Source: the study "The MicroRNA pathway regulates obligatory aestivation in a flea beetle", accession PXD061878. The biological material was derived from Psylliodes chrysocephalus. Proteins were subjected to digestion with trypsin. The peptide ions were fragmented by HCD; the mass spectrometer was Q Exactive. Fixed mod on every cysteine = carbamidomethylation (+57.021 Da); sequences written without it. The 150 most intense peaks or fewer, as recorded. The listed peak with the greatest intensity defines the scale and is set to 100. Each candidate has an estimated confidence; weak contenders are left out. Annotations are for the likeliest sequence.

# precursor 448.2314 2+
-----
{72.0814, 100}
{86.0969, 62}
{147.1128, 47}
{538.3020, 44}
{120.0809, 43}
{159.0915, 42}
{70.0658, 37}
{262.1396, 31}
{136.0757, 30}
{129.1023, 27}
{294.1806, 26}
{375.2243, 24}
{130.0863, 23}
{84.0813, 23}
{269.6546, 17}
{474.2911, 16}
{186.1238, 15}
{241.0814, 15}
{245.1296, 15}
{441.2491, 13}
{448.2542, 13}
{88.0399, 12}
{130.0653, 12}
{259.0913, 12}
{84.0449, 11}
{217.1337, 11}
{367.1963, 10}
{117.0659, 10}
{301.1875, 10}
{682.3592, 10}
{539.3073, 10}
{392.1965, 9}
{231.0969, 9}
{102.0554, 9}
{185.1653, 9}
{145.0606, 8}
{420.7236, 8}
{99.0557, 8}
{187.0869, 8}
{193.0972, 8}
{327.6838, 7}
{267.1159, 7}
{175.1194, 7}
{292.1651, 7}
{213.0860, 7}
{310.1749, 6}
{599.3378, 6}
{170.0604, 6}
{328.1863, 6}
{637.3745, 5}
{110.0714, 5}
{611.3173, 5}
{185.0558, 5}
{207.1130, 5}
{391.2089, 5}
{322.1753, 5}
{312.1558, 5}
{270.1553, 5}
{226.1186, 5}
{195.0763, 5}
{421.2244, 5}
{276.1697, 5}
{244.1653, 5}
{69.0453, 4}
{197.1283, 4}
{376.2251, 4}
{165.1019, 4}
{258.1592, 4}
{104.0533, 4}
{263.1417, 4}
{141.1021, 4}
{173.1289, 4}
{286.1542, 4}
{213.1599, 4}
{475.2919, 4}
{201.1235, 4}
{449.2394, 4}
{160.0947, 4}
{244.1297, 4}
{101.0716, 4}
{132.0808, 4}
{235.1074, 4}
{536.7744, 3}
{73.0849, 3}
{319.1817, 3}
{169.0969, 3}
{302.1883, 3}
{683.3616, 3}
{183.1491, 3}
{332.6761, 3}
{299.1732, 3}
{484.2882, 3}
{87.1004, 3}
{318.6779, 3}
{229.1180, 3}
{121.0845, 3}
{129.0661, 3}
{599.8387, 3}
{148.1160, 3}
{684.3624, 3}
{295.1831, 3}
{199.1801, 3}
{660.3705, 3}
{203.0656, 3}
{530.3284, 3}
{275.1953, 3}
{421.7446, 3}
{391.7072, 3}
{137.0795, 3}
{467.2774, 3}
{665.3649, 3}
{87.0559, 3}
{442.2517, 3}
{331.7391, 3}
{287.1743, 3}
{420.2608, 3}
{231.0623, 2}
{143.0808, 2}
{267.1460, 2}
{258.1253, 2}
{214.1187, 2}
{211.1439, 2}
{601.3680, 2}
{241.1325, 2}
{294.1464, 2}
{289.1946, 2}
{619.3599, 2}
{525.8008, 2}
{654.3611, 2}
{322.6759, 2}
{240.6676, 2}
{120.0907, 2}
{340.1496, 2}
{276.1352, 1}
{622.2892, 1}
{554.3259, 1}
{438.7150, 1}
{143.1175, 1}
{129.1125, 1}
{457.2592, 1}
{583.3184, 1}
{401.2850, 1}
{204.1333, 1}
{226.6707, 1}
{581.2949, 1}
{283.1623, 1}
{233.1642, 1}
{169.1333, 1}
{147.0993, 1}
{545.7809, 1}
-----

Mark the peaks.
147.1128 y1; 294.1806 y2; 441.2491 y3; 538.3020 y4; 269.6546 y4 2+; 637.3745 y5; 259.0913 b2; 129.1023 y1-H2O; 130.0863 y1-NH3; 276.1697 y2-H2O; 241.0814 b2-H2O; 340.1496 b3-H2O; 102.0554 a1; 231.0969 a2; 392.1965 int PFF; 70.0658 imm. P; 72.0814 imm. V; 84.0449 imm. E-H2O; 84.0813 imm. K-NH3; 120.0809 imm. F; 73.0849 imm. V iso1; 121.0845 imm. F iso1; 148.1160 y1 iso1; 270.1553 y4 2+ iso1; 295.1831 y2 iso1; 442.2517 y3 iso1; 539.3073 y4 iso1

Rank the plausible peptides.
1) EEVPFFK, probability 95%

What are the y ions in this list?
y1, y2, y3, y4 and y5.